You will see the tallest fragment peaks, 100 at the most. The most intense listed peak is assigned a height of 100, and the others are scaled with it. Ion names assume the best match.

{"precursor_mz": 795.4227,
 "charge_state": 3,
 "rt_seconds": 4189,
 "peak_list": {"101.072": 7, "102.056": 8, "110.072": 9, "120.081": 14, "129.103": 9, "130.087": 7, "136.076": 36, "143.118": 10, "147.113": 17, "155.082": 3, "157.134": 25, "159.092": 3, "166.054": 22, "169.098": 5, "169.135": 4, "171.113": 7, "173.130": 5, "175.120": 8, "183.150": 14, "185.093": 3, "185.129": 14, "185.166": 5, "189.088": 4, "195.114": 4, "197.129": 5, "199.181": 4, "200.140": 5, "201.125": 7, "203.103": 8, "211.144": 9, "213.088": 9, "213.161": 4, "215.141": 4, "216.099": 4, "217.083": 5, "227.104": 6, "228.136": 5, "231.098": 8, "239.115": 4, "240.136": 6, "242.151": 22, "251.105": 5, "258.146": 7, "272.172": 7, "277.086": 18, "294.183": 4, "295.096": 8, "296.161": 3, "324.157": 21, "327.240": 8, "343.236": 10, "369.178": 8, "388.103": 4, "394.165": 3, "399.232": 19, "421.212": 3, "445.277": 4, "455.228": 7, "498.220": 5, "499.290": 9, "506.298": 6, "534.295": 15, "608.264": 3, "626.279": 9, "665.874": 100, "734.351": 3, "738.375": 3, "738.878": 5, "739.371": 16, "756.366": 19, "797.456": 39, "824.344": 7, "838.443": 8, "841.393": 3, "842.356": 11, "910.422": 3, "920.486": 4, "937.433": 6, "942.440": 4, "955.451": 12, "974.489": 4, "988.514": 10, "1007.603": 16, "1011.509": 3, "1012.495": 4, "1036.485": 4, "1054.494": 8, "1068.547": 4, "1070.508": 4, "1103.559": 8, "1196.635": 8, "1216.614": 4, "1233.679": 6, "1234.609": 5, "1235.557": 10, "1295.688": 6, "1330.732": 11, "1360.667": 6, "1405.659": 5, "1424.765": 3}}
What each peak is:
147.113: y1 +K
343.236: y3 +PV
797.456: y8
399.232: y8(2+)
1007.603: y10 +PI
1233.679: y12 +PE
1330.732: y13 +P
665.874: y13(2+)
217.083: b2 +SE
842.356: b9
955.451: b10 +L
129.103: y1-H2O
130.087: y1-NH3
824.344: b9-H2O
937.433: b10-H2O
1036.485: b11-H2O
189.088: a2
240.136: internal-PAA
242.151: internal-GAL
294.183: internal-VPP
324.157: internal-PPE
369.178: internal-EPAA
421.212: internal-PPEP
455.228: internal-PGTAQ
498.220: internal-PAAEE
534.295: internal-PPEPI
101.072: immonium Q
102.056: immonium E
Candidate peptides: {"SEPAAEEGALVPPEPIPGTAQPVK": 0.90}
Mods: none
Formula: C106H170N26O36
Intensity explained: 43%
Protein: Tether containing UBX domain for GLUT4 (ASPSCR1, Q9BZE9)
Neutral mass: 2383.246 Da
Residues whose order the peaks leave open: S1-E2, P3-A9, P13-E14, P15-I16, P17-Q21, P22-V23

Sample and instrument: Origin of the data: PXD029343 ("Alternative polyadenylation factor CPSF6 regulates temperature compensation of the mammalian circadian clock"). The sample analysed here came from Homo sapiens. Recorded for this sample: strain: U-2 OS; material: cells. The enzyme used for digestion was trypsin. Spectra from Q Exactive HF, fragmentation method HCD.